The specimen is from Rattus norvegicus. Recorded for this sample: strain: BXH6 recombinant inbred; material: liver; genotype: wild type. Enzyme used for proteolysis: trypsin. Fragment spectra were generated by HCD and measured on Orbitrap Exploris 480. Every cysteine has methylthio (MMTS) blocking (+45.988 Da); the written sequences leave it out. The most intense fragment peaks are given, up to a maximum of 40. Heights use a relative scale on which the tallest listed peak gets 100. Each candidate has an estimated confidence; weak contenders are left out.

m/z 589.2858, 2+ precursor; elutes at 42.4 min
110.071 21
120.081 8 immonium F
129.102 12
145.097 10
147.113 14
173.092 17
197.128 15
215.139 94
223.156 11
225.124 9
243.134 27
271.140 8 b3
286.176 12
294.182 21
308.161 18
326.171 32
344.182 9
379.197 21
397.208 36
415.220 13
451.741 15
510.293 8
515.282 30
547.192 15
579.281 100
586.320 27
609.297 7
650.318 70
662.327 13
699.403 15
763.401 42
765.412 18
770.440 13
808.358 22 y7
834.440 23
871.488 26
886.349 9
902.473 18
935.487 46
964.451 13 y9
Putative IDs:
* VNGVDDAANFR	90%
Modified residues: none | Chemical formula: C49H76N16O18 | Calculated mass: 1176.5523 Da | Error: +4.0 ppm | Explained intensity: 6% | Bond coverage: 3 of 10 | Protein: Unconventional myosin-Ib (Myo1b, Q05096) | Position in protein: 242-252 | Precursor neutral mass: 1176.557 Da | Residues whose order the peaks leave open: V1-N2, D5-R11
Probable second peptide in the scan: EITALAPSTM[+15.9949]K (2+), giving 147.11: y1 | 243.13: b2 | 344.18: b3 | 415.22: b4 | 579.28: y5 | 650.32: y6 | 763.40: y7 | 834.44: y8 | 935.49: y9